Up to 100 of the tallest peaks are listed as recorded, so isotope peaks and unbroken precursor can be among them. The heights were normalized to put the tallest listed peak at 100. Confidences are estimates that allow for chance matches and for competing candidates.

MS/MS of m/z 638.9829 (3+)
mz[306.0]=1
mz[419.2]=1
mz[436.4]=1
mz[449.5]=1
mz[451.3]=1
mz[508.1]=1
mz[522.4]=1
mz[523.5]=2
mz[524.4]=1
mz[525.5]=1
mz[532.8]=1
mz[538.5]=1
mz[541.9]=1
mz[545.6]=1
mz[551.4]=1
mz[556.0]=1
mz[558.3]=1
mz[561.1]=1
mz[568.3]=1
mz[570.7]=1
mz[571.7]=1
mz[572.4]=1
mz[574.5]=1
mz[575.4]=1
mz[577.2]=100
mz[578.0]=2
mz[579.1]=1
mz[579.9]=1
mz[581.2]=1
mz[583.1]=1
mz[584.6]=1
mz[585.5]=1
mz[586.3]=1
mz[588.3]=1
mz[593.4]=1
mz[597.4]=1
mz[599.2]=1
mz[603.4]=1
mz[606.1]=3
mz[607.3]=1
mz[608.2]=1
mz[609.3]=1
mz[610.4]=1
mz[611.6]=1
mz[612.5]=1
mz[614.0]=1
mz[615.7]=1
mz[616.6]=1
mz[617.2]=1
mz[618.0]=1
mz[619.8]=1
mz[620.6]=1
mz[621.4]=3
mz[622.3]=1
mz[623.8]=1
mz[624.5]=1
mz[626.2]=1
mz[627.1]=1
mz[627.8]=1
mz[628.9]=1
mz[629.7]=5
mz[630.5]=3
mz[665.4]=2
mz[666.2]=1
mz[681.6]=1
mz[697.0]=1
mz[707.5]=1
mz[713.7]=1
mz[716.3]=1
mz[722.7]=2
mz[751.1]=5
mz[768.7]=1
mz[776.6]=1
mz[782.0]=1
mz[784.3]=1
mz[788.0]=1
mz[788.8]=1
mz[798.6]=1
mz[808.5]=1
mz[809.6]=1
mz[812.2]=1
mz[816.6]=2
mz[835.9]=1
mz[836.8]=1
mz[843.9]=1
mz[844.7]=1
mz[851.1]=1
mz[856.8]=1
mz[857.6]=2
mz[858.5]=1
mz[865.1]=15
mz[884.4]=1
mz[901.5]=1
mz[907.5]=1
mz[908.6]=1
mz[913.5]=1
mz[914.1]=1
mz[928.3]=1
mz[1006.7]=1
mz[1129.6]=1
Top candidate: VSPMGNPAM(ox)PMKLPM(ox)GPK (35%) / VSPMGNPAM(ox)PM(ox)KLPMGPK (25%) / VSPMGNPAMPM(ox)KLPM(ox)GPK (25%)
Fragment annotation (top candidate): 577.2 y(16)^3; 865.1 y(16)^2; 629.7 b(12)^2; 751.1 y(14)^2; 606.1 y(17)^3

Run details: Species listed for the study: Bathymodiolus thermophilus and Bathymodiolus azoricus. Conditions of this sample: material: gill tissue. Protease: trypsin. MS2 resolution: low (0.5 m/z tolerance).